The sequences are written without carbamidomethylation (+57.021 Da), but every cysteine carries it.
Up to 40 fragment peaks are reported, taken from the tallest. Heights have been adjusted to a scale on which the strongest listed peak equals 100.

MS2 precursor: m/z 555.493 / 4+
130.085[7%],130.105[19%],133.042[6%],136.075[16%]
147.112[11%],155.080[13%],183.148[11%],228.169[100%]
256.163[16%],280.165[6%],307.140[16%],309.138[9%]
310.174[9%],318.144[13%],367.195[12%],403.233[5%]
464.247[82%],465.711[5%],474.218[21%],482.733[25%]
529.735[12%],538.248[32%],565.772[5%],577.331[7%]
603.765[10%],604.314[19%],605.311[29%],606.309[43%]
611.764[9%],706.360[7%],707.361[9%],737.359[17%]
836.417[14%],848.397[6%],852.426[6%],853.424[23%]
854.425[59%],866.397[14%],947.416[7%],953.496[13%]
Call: KPSYHGYNQM[+15.9949]MECLPGYK
Match probability: 55%
Alternative assignments: KPSYHGYNQMM[+15.9949]ECLPGYK, probability 45%
Protein: Latent-transforming growth factor beta-binding protein 1 (LTBP1, Q14766)
Measured neutral mass: 2217.943 Da
Explained peaks for the first candidate: y1-17 (130.085), Imm-C(cam) (133.042), Imm-Y (136.075), y1 (147.112), y2 (310.174), internal-PGY (318.144), y3 (367.195), y4 (464.247), b8^2 (474.218), b9-17^2 (529.735), b9^2 (538.248), y5 (577.331), b10^2 (611.764), y6 (737.359), y7-18 (848.397), y7 (866.397)

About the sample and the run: The biological source of the sample is Homo sapiens. Cleaved with trypsin. Instrument = Q Exactive; fragmentation = HCD.